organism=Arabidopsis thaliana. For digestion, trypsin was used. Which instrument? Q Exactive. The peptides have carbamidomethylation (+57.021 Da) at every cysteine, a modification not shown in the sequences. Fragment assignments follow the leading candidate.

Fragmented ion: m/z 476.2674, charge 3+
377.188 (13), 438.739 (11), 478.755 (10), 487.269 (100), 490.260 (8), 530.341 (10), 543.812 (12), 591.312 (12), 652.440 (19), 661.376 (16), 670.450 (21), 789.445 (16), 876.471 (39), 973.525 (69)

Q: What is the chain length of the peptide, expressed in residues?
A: The peptide has 13 residues.

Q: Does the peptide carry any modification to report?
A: No, none.

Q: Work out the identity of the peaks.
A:
| m/z | ion |
|---|---|
| 487.269 | y8²⁺ |
| 973.525 | y8 |
| 876.471 | y7 |
| 661.376 | y5 |
| 789.445 | y6 |
| 543.812 | y9²⁺ |
| 438.739 | y7²⁺ |
| 478.755 | y8-NH3²⁺ |
| 530.341 | y4 |

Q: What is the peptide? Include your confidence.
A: GPVSLPSQMNLKR (firm, 99%)

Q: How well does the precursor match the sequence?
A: The error is +2.9 ppm relative to the theoretical m/z of 476.2660.

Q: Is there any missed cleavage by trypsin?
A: 1 in total, after K12.

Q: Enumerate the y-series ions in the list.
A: y4, y5, y6, y7, y8 and y9.